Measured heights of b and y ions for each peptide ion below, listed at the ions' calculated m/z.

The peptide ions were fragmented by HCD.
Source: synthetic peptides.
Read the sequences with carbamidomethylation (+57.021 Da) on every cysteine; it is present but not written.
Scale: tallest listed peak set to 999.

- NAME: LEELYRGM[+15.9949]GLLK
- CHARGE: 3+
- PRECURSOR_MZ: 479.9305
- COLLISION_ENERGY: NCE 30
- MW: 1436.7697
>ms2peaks
147.1128;220(y1)  243.1339;300(b2)  260.1969;130(y2)  372.1765;60(b3)  395.7338;30(y7++)
430.3024;20(y4)  477.2655;120(y8++)  533.8075;210(y9++)  598.3288;999(y10++)  634.3593;20(y6)
662.8501;859(y11++)  790.4604;30(y7)  1065.5034;70(b9)  1178.5874;50(b10)
END

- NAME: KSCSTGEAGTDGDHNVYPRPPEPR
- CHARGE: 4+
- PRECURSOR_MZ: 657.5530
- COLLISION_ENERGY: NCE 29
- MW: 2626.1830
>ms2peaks
175.1190;160(y1)  272.1717;999(y2)  298.1635;80(y5++)  454.5739;120(y11+++)  498.2671;80(y4)
511.9234;400(y13+++)  550.2657;160(y14+++)  602.9554;120(y16+++)  612.8278;240(y10++)  626.6345;120(y17+++)
678.2974;80(b19+++)  681.3573;280(y11++)  688.6558;80(y19+++)  722.3384;120(y20+++)  750.3087;160(b7)
767.3815;360(y13++)  786.0135;919(b22+++)  821.3458;120(b8)  824.8950;320(y14++)  833.7033;120(y23+++)
875.4188;120(y15++)  878.3672;120(b9)  903.9295;240(y16++)  939.4481;120(y17++)  1032.4801;120(y19++)
1094.4419;160(b11)
END

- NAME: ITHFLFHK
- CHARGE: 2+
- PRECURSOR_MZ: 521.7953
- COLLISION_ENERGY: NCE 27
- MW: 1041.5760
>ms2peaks
147.1128;649(y1)  215.1390;160(b2)  284.1717;90(y2)  352.1979;160(b3)  414.7294;999(y6++)
431.2401;100(y3)  448.7425;50(b7++)  465.2532;619(y7++)  499.2664;110(b4)  544.3242;130(y4)
612.3504;50(b5)  691.3926;300(y5)  759.4188;140(b6)  828.4515;240(y6)  896.4777;130(b7)
929.4992;60(y7)
END

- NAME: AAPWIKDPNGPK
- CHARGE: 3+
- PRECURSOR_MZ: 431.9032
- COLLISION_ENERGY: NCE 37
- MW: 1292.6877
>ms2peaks
143.0815;190(b2)  147.1128;170(y1)  240.1343;20(b3)  244.1656;140(y2)  256.6450;50(y5++)
301.1870;240(y3)  378.2060;50(y7++)  415.2299;110(y4)  434.7480;20(y8++)  440.2398;20(b8++)
512.2827;999(y5)  527.7877;40(y9++)  539.2977;20(b5)  576.3140;20(y10++)  627.3097;230(y6)
755.4046;310(y7)  868.4887;170(y8)  1054.5680;50(y9)
END

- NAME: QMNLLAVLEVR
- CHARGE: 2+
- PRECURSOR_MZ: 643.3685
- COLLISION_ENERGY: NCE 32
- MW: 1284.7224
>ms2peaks
175.1190;190(y1)  260.1064;130(b2)  274.1874;260(y2)  374.1493;160(b3)  403.2299;50(y3)
487.2333;60(b4)  516.3140;230(y4)  600.3174;40(b5)  615.3824;360(y5)  686.4196;999(y6)
799.5036;659(y7)  912.5877;230(y8)  1026.6306;509(y9)  1157.6711;80(y10)
END

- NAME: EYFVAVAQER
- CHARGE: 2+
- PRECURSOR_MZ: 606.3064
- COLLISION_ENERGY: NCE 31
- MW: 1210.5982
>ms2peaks
175.1190;60(y1)  293.1132;390(b2)  304.1616;30(y2)  432.2201;80(y3)  440.1816;180(b3)
503.2572;400(y4)  539.2500;20(b4)  602.3256;420(y5)  610.2871;30(b5)  673.3628;999(y6)
772.4312;410(y7)  919.4996;300(y8)
END

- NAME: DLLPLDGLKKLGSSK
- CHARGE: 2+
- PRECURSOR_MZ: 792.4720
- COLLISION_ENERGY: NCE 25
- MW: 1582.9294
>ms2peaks
147.1128;30(y1)  229.1183;220(b2)  234.1448;20(y2)  342.2024;80(b3)  378.1983;30(y4)
439.2551;30(b4)  491.2824;20(y5)  619.3774;20(y6)  621.8745;999(y12++)  667.3661;30(b6)
678.4165;170(y13++)  734.9585;90(y14++)  747.4723;20(y7)  837.4716;10(b8)  917.5778;120(y9)
1032.6047;40(y10)  1145.6888;20(y11)  1206.7456;10(b11)  1242.7416;210(y12)
END